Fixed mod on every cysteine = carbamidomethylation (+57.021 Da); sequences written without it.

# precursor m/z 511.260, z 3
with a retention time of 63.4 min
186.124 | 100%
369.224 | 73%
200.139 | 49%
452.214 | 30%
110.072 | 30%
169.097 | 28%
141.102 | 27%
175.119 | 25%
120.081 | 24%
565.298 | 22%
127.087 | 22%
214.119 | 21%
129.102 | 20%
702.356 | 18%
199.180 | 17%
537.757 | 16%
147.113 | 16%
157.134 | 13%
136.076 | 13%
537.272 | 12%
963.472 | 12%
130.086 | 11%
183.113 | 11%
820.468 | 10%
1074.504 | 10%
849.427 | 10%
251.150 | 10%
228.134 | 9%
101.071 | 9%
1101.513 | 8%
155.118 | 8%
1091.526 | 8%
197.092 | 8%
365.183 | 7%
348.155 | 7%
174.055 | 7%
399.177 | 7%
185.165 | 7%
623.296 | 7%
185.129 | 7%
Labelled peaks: 147.113: y1+, 365.183: y2+, 452.214: y3+, 565.298: y4+, 702.356: y5+, 849.427: y6+, 963.472: y7+, 1091.526: y8+, 214.119: b2+, 129.102: y1-H2O+, 130.086: y1-NH3+, 348.155: y2-NH3+, 1074.504: y8-NH3+, 537.757: y8-NH3++, 197.092: b2-NH3+, 186.124: a2+, 200.139: int NI-CO, 228.134: int NI, 251.150: int HI, 399.177: int NFH, 101.071: imm(Q), 110.072: imm(H), 120.081: imm(F)
Leading candidate: NVNIQNFHISW(+31.99)K, fairly confident, 90%
Chemical formula: C69H102N20O20
Monoisotopic mass: 1530.7579 Da
Intensity explained: 61%
Protein's organism: Homo sapiens
Precursor neutral mass: 1530.758 Da

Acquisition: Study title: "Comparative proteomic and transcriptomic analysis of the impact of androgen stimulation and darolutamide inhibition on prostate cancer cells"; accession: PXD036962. Organism of origin: Homo sapiens. Conditions of this sample: strain: VCaP; material: prostate cancer cell line. The protein sample was treated with trypsin for digestion. Fragmentation was carried out by HCD, with Q Exactive Plus as the instrument.